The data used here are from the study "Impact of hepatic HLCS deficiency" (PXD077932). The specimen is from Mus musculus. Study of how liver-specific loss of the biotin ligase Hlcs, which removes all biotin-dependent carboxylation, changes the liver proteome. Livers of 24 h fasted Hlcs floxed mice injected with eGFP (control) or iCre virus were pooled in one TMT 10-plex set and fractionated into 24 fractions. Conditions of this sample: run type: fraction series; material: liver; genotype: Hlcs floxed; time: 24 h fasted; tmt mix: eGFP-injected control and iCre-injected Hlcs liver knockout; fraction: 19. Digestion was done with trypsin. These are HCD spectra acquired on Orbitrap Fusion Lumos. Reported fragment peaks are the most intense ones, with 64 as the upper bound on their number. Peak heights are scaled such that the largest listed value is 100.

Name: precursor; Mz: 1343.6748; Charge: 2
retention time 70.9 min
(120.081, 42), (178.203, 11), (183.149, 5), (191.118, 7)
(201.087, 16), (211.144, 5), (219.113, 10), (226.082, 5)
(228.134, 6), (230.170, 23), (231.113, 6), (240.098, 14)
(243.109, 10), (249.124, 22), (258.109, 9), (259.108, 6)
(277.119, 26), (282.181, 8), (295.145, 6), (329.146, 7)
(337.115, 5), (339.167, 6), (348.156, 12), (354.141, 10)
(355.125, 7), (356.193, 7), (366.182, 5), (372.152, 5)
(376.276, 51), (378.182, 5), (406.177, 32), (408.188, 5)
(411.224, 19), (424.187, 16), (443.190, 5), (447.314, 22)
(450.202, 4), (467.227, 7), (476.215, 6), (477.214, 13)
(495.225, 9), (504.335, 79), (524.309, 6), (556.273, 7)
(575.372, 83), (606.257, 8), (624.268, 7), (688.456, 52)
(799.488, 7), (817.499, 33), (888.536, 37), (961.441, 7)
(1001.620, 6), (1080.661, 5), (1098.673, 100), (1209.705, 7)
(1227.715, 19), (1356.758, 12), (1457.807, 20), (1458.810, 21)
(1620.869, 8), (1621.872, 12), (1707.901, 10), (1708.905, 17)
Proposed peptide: EFFAEQNLSYTEEPLAEIAGAK[TMT6plex]
ID confidence: 99%
Calculated mass: 2685.3377 Da; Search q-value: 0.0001; Organism: Mus musculus; Measured neutral mass: 2685.335 Da
Peak assignments:
376.276 y1
447.314 y2
504.335 y3
575.372 y4
688.456 y5
817.499 y6
888.536 y7
1001.620 y8
1098.673 y9
1227.715 y10
1356.758 y11
1457.807 y12
1620.869 y13
1707.901 y14
277.119 b2
424.187 b3
495.225 b4
624.268 b5
799.488 y6-H2O
1080.661 y9-H2O
1209.705 y10-H2O
259.108 b2-H2O
406.177 b3-H2O
477.214 b4-H2O
606.257 b5-H2O
961.441 b8-H2O
249.124 a2
467.227 a4
183.149 internal PL-CO
191.118 internal FA-CO
201.087 internal AE
211.144 internal PL
219.113 internal FA
228.134 internal NL
240.098 internal EQ-H2O
243.109 internal QN
258.109 internal EQ
282.181 internal PLA
295.145 internal FF
329.146 internal AEQ
348.156 internal FAE
354.141 internal EQN-H2O
356.193 internal QNL
366.182 internal FFA
372.152 internal EQN
411.224 internal EPLA
443.190 internal AEQN
476.215 internal FAEQ
524.309 internal PLAEI
120.081 immonium F
230.170 cleaved tag
1458.810 y12 M+1
1621.872 y13 M+1
1708.905 y14 M+1